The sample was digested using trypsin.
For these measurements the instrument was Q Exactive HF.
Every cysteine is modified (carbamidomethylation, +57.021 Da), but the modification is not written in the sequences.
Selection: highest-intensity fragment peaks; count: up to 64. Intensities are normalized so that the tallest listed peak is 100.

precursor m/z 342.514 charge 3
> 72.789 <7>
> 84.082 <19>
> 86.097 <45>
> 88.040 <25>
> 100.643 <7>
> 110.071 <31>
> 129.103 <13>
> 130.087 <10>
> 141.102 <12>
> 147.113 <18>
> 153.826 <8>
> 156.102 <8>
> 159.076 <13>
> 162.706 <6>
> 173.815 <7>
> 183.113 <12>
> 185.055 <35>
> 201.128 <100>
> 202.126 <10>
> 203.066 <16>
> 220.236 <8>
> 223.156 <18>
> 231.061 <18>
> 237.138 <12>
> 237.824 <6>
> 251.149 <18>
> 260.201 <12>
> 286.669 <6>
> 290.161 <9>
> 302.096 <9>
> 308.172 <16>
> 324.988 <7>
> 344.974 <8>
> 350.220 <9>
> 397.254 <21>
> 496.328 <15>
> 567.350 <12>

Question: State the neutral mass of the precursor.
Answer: 1024.520 Da, from (m/z − 1.00728) × 3.

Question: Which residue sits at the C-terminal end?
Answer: Lysine (K).

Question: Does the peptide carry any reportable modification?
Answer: Nope.

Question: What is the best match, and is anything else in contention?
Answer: {"DLDDAVHIK": "99%"}

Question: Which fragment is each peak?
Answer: 84.08 = imm. K-NH3 | 86.10 = imm. L/I | 88.04 = a1 | 110.07 = imm. H | 129.10 = y1-H2O | 130.09 = y1-NH3 | 147.11 = y1 | 260.20 = y2 | 308.17 = internal-AVH | 350.22 = internal-VHI | 397.25 = y3 | 496.33 = y4 | 567.35 = y5

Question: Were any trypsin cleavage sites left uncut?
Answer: None present.

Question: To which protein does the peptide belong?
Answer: Ribonuclease R (rnr, A0A0H2UPW1), residues 268 to 276.